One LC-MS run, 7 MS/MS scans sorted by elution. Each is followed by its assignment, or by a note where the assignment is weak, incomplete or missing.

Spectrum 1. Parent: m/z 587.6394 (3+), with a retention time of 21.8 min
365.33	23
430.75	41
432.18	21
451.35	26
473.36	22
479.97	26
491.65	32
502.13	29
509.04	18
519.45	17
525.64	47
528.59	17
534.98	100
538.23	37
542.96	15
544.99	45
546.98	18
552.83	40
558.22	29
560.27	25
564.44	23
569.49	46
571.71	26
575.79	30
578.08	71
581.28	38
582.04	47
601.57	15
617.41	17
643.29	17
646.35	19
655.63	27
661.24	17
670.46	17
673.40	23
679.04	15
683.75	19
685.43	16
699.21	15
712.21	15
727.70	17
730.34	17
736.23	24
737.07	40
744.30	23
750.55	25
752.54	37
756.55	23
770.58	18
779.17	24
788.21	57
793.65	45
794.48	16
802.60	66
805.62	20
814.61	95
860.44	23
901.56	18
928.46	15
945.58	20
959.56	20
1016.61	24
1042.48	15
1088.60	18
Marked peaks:
y7: 802.60
y14^2: 788.21
y14^3: 525.64
precursor-H2O^3: 582.04
b10^2: 544.99
b8^2: 430.75
y13^2: 752.54
y10^2: 558.22
y11^2: 655.63
y8^2: 451.35
y5: 560.27
y9: 1016.61
y6: 673.40
b8: 860.44
y4: 432.18
b9: 959.56
b6: 646.35
y12^2: 683.75
b10: 1088.60
y8: 901.56
y9^2: 509.04
b11^2: 601.57
Potential peptides:
- SVAHGH[Carbamidomethyl]VDVELKGNNK (55%)
- SVAH[Carbamidomethyl]GHVDVELKGNNK (15%)
Same sequence; the site is what is uncertain.
Precursor neutral mass: 1759.896 Da

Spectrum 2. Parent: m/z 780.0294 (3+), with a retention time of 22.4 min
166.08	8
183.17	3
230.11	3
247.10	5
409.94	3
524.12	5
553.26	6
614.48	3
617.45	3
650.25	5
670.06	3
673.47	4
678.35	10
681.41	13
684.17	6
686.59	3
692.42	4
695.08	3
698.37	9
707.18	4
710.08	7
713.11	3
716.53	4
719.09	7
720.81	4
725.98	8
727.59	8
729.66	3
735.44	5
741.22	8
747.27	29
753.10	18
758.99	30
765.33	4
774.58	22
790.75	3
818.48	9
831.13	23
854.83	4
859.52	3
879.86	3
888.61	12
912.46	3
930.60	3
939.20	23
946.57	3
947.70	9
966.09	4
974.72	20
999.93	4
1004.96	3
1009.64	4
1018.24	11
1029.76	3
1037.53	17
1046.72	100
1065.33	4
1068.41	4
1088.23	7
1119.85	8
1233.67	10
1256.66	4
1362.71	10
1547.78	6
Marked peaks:
y20^2: 1046.72
y21^3: 747.27
y15^2: 831.13
y17^2: 939.20
y14^2: 774.58
y18^2: 974.72
y20-H2O^2: 1037.53
y6: 681.41
y16^2: 888.61
y19^2: 1018.24
b7: 678.35
y7: 818.48
y20^3: 698.37
y21-H2O^3: 741.22
y14: 1547.78
y5: 553.26
b2: 247.10
y11-H2O: 1256.66
y8: 946.57
y7^2: 409.94
Potential peptides:
- VM[Oxidation]GSATDIGSEGD[Carbamidomethyl]VQHKGYGTR (45%)
- VM[Oxidation]GSATDIGSE[Carbamidomethyl]GDVQHKGYGTR (25%)
Same sequence; the site is what is uncertain.
Precursor neutral mass: 2337.066 Da

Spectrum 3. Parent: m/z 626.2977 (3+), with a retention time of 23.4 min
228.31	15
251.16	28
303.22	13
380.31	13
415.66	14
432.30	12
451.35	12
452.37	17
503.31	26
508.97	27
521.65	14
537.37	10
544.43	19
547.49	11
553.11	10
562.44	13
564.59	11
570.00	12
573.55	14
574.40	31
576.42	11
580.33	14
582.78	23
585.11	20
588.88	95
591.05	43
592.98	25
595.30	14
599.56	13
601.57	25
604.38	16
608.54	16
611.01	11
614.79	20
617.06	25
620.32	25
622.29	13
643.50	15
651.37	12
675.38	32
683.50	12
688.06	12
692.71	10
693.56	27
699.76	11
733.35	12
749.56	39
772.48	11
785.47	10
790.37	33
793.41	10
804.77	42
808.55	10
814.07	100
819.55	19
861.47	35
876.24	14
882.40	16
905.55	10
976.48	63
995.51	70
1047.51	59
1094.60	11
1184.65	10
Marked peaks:
y15^2: 814.07
y16^3: 588.88
y9: 976.48
y10: 1047.51
y14^2: 749.56
y8: 861.47
y7: 790.37
y6: 675.38
y5: 574.40
b2: 251.16
b9^2: 508.97
y4: 503.31
y11^2 or b11-H2O^2: 592.98
b10^2: 544.43
b5-H2O: 604.38
y16^2: 882.40
b12-H2O^2: 643.50
b3: 380.31
b5: 622.29
b13^2: 688.06
b8^2: 451.35
y3: 432.30
y13^2: 692.71
y11: 1184.65
Potential peptides:
- LHELEAHADADTAAE[Carbamidomethyl]AR (65%)
Precursor neutral mass: 1875.871 Da

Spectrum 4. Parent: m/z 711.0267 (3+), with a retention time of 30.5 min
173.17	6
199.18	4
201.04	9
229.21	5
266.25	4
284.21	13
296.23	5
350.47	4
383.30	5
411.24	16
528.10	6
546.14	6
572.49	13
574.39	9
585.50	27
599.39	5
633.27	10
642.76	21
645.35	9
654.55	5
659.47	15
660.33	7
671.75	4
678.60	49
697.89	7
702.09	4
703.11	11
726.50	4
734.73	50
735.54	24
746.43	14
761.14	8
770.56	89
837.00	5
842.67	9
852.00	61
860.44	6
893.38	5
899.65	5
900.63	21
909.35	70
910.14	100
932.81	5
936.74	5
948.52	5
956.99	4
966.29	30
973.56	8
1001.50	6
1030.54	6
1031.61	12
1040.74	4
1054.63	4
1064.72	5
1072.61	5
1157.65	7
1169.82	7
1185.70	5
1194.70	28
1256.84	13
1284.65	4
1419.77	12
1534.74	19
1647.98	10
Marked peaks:
y14^2: 770.56
y16^2: 909.35
y15^2: 852.00
y13^2: 734.73
y12^2: 678.60
y17^2: 966.29
y10^2: 585.50
y11^2: 642.76
y16-H2O^2: 900.63
b14: 1534.74
b4-H2O: 411.24
y2: 284.21
b2: 201.04
b6-H2O: 645.35
b5-H2O: 574.39
y10: 1169.82
a2: 173.17
y9^2: 528.10
y18^2: 1001.50
y3: 383.30
b3-H2O: 296.23
y2-H2O: 266.25
y17-H2O^2: 956.99
y11: 1284.65
y9: 1054.63
Potential peptides:
- EAIDYALAN[Deamidated]DRDSVTLVHK (95%)
Modifications: deamidation on N9
Monoisotopic mass: 2130.0593 Da
Explained intensity: 57%
Precursor neutral mass: 2130.058 Da

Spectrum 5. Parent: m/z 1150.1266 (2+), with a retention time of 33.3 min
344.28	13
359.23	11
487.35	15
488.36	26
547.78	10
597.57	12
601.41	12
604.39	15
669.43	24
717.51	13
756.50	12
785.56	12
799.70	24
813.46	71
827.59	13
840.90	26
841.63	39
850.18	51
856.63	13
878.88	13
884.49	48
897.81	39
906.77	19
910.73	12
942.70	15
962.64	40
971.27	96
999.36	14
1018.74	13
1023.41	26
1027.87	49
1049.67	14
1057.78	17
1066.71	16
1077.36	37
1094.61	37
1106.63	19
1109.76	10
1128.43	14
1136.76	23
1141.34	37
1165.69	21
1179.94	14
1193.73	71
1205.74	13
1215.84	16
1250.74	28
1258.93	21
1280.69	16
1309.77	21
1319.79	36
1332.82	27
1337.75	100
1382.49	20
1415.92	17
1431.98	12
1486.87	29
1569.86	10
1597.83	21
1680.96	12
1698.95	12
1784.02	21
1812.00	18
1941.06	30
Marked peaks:
b12: 1337.75
b17^2: 971.27
b10: 1193.73
b6: 813.46
b15^2: 850.18
b18^2: 1027.87
b7: 884.49
y8: 962.64
precursor-H2O^2: 1141.34
b9: 1094.61
b19^2: 1077.36
b12-H2O: 1319.79
b17: 1941.06
y14: 1486.87
b11: 1250.74
y4: 488.36
b12^2: 669.43
b14^2: 799.70
a10: 1165.69
a16: 1784.02
a12: 1309.77
b14: 1597.83
b16^2: 906.77
y10: 1106.63
b16: 1812.00
y13: 1415.92
a9: 1066.71
y9: 1049.67
y11: 1205.74
b10^2: 597.57
y5: 601.41
b15: 1698.95
b15-H2O: 1680.96
y3: 359.23
a14: 1569.86
Potential peptides:
- LAH[Carbamidomethyl]RYDAPIVGSPYTIELVK (45%)
- LAHRYD[Carbamidomethyl]APIVGSPYTIELVK (25%)
Same sequence; the site is what is uncertain.
Precursor neutral mass: 2298.239 Da

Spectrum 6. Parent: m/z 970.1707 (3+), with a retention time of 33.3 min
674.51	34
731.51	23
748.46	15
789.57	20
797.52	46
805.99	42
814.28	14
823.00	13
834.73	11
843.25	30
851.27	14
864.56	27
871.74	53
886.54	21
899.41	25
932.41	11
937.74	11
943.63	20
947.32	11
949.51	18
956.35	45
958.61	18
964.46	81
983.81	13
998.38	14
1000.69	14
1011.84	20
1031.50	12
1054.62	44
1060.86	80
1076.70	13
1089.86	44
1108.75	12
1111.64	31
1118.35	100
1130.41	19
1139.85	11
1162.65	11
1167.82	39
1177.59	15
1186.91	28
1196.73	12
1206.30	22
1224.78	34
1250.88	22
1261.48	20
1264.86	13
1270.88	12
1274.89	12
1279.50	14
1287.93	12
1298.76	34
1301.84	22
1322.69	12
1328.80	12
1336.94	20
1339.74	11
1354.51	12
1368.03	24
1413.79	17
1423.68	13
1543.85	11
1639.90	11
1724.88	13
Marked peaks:
b20^2: 1118.35
precursor-H2O^3: 964.46
y19^2: 1060.86
y14^2: 805.99
b21^2: 1167.82
y6: 674.51
b12: 1298.76
y11 or b22^2: 1224.78
y10: 1111.64
b15^2: 843.25
b16^2 or y16^2: 899.41
b25^2: 1368.03
y22-H2O^2: 1250.88
b8: 886.54
y8: 943.63
y24-H2O^2: 1336.94
b7: 789.57
b13: 1413.79
y13^2: 748.46
b18^2: 983.81
y12-NH3: 1322.69
y12: 1339.74
Potential peptides:
- AFATELRPLIGEDRDIPAPD[Carbamidomethyl]VNTGQR (20%)
- AFATELRPLIGEDRD[Carbamidomethyl]IPAPDVNTGQR (15%)
Same sequence; the site is what is uncertain.
Precursor neutral mass: 2907.490 Da

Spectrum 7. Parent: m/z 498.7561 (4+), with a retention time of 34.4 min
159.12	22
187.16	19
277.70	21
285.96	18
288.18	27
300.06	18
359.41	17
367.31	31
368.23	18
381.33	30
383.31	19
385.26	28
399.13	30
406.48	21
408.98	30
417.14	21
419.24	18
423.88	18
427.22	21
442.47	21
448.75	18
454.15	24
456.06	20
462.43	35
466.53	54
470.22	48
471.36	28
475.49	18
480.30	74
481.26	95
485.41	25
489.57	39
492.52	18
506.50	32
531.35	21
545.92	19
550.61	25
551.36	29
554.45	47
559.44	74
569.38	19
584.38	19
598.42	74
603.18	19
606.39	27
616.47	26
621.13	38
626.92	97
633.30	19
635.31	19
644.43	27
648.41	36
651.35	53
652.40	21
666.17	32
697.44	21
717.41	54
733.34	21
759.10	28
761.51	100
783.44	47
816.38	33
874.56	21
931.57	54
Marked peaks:
b6: 761.51
y14^3: 626.92
b5: 598.42
y8^2: 559.44
y7^2: 466.53
y5: 717.41
y7: 931.57
y4: 554.45
y6: 816.38
b6^2 or b3-NH3: 381.33
y6^2: 408.98
y2: 288.18
imm. W: 159.12
y4^2: 277.70
b7: 874.56
y10^2: 697.44
y13^3: 584.38
y5^2: 359.41
Potential peptides:
- IQRAEYLWDVYHELR via the M+1 peak (75%)
Precursor neutral mass: 1990.995 Da (M+1 peak)

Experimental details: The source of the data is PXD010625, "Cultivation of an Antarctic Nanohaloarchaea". Experimental condition: run type: fraction series; organism: Candidatus Nanohaloarchaeum antarcticus with Halorubrum lacusprofundi (enrichment co-culture); material: cells (whole cell protein extract); extract: SDS-PAGE gel slice, in-gel trypsin digest; fraction: gel slice 52-95 kDa. Proteins were subjected to digestion with trypsin. Instrument = Orbitrap Fusion Lumos. Fragment tolerance: 0.5 m/z.